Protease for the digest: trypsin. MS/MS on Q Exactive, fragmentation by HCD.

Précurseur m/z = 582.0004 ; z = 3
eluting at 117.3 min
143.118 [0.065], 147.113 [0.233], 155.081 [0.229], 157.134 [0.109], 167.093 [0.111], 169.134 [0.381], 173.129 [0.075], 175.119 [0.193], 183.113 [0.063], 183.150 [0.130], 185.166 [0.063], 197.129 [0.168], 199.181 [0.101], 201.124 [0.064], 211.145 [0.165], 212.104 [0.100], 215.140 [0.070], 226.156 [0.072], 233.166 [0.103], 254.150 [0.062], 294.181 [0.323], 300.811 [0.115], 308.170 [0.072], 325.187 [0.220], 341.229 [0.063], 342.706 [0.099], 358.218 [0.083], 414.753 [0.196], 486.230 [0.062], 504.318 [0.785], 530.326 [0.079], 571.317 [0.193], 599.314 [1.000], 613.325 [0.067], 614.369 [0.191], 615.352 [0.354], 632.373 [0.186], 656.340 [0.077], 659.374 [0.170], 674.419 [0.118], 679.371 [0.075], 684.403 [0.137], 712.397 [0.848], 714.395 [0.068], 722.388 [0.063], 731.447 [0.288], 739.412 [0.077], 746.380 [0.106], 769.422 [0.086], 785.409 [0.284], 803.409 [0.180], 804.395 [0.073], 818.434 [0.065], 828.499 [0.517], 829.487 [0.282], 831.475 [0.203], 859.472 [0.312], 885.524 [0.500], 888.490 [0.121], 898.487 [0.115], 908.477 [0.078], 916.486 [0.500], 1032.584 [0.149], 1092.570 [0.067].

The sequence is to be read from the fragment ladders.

The neutral mass calculated from the precursor m/z 582.0004 and charge 3+ is 1742.979 Da.

For the y series, read from the C-terminus and start from water plus a proton (19.018):
y1 147.113: +128.095 = K
y2 294.181: +147.068 = F
y4 504.318: +210.137 = possibly L/I + P (order not shown)
y5 632.373: +128.055 = Q
y6 731.447: +99.074 = V
y7 828.499: +97.052 = P
y8 885.524: +57.025 = G
y9 1032.584: +147.060 = F
Delta (MH+ - last y): 711.40 = residues not identified by this step

We read the b series from the N-terminus, starting from a proton (1.007):
b(n) 341.229: +340.222 = residues not identified by this step
b(n) 599.314: +258.085 = maybe E + E
b(n) 712.397: +113.083 = L/I
b(n) 859.472: +147.075 = F
b(n) 916.486: +57.014 = G

Sequence with mass gaps: (340.222 Da)(258.085 Da)LFGPVQ(210.137 Da)FK. L stands for leucine or isoleucine, which have the same mass.

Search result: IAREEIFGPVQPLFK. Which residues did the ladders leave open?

- IAR: calculated 340.222, observed 340.222
- EE: calculated 258.085, observed 258.085
- PL: calculated 210.137, observed 210.137
The whole peptide comes to 1742.972 Da, against 1742.979 measured.

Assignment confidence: high
Explained peaks: y1 (147.113); y2 (294.181); y4 (504.318); y5 (632.373); y6 (731.447); y7 (828.499); y7++ (414.753); y8 (885.524); y9 (1032.584); b3 (341.229); b5 (599.314); b6 (712.397); b7 (859.472); b8 (916.486); y5-NH3 (615.352); b8-H2O (898.487); a2 (157.134); a5 (571.317); a6 (684.403); a7 (831.475); a8 (888.490); internal-GP (155.081); internal-PV-CO (169.134); internal-PL-CO (183.150); internal-PV (197.129); internal-PL (211.145); internal-GPV (254.150); internal-PVQ (325.187); internal-AREE (486.230)